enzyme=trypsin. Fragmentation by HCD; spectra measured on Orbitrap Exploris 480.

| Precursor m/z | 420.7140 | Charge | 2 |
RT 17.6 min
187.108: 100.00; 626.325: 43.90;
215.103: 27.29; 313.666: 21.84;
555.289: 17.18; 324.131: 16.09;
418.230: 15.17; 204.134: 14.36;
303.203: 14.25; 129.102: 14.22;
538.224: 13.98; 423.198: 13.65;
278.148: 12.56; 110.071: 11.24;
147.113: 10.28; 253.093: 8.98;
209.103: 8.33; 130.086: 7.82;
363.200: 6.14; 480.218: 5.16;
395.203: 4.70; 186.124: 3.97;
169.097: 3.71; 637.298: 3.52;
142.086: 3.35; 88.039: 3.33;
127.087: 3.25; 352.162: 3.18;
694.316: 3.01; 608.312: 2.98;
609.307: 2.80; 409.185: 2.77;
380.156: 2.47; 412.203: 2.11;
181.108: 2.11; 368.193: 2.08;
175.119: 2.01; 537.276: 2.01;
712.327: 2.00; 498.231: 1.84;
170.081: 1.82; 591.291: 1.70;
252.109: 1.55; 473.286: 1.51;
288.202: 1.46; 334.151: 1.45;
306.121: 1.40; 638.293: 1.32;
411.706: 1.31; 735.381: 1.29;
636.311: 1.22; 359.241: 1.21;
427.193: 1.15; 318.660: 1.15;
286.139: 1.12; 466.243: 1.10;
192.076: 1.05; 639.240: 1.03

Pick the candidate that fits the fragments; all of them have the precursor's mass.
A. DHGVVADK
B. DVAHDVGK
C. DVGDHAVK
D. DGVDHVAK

The answer is B, DVAHDVGK.

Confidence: 99%
Annotation:
a1 88.039
Imm-H 110.071
y1-H2O 129.102
y1-NH3 130.086
y1 147.113
internal AH-CO 181.108
y2-H2O 186.124
a2 187.108
y2 204.134
internal AH 209.103
b2 215.103
internal HD 253.093
y5++ 278.148
b3 286.139
y3 303.203
y6++ 313.666
internal AHD 324.131
internal HDV 352.162
y7++ 363.200
a4 395.203
internal HDVG 409.185
p-H2O++ 411.706
p-NH3++ 412.203
y4 418.230
b4 423.198
y5-H2O 537.276
b5 538.224
y5 555.289
y6-H2O 608.312
y6 626.325
b6 637.298
b7 694.316